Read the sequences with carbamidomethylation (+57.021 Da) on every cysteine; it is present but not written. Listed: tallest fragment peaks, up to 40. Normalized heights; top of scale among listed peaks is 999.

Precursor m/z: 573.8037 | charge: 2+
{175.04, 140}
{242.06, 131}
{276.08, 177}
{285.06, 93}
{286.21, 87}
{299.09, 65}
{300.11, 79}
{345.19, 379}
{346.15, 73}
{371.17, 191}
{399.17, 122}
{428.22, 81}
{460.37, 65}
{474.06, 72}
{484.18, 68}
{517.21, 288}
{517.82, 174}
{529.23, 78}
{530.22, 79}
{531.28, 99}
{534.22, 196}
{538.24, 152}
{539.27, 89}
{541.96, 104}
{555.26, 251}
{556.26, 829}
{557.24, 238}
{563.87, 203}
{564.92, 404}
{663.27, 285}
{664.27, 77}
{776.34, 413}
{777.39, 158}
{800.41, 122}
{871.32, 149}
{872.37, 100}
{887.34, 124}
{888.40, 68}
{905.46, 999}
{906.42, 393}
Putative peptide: IKEIEEETR
P(correct): 99%
Chemical formula: C48H83N13O19
Mass error: +0.0 ppm
Backbone bonds with an ion: 6 of 8
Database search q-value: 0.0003
Protein: Adenylosuccinate lyase (HNR31_003655, A0A7W0C076)
Position in protein: 59-67
Organism: Thermaerobacillus caldiproteolyticus
Neutral mass: 1145.593 Da
Marked peaks: 175.04 is y1 +R; 276.08 is y2 +T; 534.22 is y4 +EE; 663.27 is y5 +E; 776.34 is y6 +I; 905.46 is y7 +E; 242.06 is b2 +IK; 371.17 is b3 +E; 484.18 is b4 +I; 871.32 is b7 +EEE; 887.34 is y7-H2O; 517.21 is y4-NH3 or y8^2; 564.92 is precursor-H2O^2; 664.27 is y5 M+1; 777.39 is y6 M+1; 872.37 is b7 M+1; 906.42 is y7 M+1

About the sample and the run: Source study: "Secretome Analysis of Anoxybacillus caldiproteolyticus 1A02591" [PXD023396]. The biological material was derived from Thermaerobacillus caldiproteolyticus. Culture supernatant after 12 h at 55°C in casein medium; proteins precipitated with TCA/acetone, denatured in guanidine-HCl, reduced, alkylated, trypsin digested, ZipTip C18 desalted; LC-MS/MS on LTQ Orbitrap Elite. Recorded for this sample: strain: 1A02591; material: culture supernatant (secretome); medium: casein medium (0.3% casein, 0.2% yeast extract, artificial seawater, pH 7.5); time: 12 h growth at 55°C; extract: TCA/acetone precipitated proteins, trypsin digest; genome: JAEILW000000000. The enzyme used for digestion was trypsin. Measured on LTQ Orbitrap Elite (CID). Fragment masses are of low resolution, good to about 0.5 m/z.